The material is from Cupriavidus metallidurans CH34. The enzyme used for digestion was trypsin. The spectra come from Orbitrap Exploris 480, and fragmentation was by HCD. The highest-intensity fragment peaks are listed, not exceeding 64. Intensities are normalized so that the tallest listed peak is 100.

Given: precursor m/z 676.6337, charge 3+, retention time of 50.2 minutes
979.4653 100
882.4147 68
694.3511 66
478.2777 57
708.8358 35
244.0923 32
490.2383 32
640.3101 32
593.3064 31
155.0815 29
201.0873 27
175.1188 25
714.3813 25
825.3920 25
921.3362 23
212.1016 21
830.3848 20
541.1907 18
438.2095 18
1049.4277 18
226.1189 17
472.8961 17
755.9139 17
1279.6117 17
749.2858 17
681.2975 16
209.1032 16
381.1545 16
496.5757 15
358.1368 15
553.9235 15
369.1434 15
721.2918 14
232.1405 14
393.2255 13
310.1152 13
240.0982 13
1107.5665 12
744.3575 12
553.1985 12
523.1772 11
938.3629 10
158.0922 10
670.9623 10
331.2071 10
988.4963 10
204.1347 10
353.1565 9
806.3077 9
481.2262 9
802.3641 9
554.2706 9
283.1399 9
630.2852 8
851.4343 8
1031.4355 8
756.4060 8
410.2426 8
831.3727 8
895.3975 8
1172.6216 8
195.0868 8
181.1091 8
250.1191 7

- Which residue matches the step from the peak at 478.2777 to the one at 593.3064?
  gap=115.0287; residue=aspartate (D); residue mass=115.0269

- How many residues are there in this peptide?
  A total of 20 residues.

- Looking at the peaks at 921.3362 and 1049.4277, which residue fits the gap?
  The separation is 128.0915, consistent with lysine (K) at residue mass 128.0950.

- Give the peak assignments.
  y1 +R (175.1188); y2 +G (232.1405); y3 +V (331.2071); y4 +F (478.2777); y5 +D (593.3064); y6 +T (694.3511); y7 +M (825.3920); y8 +G (882.4147); y9 +P (979.4653); y9++ (490.2383); y10 +K (1107.5665); y12 +GD (1279.6117); y12++ (640.3101); y13++ +H (708.8358); y14++ +A (744.3575); y16++ +GD (830.3848); b3 +(pyro)-QGA (240.0982); b4 +E (369.1434); b6 +GD (541.1907); b8 +AH (749.2858); b9 +G (806.3077); b10 +D (921.3362); b11 +K (1049.4277); y1-NH3 (158.0922); y9-H2O++ (481.2262); b6-H2O (523.1772); a3 (212.1016); a8 (721.2918); p-NH3+++ (670.9623); int PG (155.0815); int AH-CO (181.1091); int HG (195.0868); int AE (201.0873); int AH (209.1032); int GDA (244.0923); int HGD (310.1152); int GDAH (381.1545); int HGDK (438.2095)

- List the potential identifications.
  (pyro)-QGAEGDAHGDKPGMTDFVGR
Match confidence: near certain

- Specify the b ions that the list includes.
  b3, b4, b6, b8, b9, b10 and b11.

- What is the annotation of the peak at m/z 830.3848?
  Ion y16++ is the peak at m/z 830.3848: the last 16 residues (GDAHGDKPGMTDFVGR), charge 2+.

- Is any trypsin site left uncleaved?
  The peptide contains none.